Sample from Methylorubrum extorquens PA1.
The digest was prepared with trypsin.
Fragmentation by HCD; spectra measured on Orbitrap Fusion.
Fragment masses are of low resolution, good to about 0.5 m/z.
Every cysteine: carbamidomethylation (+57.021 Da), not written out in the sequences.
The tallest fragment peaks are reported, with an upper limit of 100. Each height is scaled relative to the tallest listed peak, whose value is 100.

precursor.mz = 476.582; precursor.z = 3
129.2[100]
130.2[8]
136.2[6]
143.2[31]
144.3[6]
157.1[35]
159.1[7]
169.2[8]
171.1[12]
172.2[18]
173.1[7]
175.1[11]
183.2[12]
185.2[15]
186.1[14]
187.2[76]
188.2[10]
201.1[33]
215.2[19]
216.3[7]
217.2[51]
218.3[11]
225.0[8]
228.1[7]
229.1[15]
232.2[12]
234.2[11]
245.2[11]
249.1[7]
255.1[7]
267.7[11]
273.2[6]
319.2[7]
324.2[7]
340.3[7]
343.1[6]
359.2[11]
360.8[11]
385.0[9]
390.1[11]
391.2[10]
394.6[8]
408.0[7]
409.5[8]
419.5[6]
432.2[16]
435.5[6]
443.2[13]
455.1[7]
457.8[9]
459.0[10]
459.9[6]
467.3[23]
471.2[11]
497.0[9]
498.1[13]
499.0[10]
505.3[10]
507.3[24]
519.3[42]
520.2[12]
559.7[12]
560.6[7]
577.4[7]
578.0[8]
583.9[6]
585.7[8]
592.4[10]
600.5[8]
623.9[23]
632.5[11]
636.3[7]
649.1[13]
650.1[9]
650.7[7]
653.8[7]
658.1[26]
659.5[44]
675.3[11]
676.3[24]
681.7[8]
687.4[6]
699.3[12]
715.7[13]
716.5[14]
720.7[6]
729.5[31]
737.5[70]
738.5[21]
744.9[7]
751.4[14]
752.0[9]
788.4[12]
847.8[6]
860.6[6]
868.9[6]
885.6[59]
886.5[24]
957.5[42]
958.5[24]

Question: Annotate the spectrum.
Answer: y1-H2O 157.1; y1 175.1; a2 201.1; y2-NH3 215.2; b2 229.1; y2 232.2; y4 432.2; y5 519.3; y5 isotope 520.2; y12^2 600.5; y13^2 658.1; b7 699.3; y7 729.5; y9 957.5; y9 isotope 958.5

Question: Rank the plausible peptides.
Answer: LDGGKPMPLSAEGR, very strong

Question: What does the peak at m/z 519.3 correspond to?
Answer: The peak at m/z 519.3 is y5: the last 5 residues (SAEGR), charge 1+.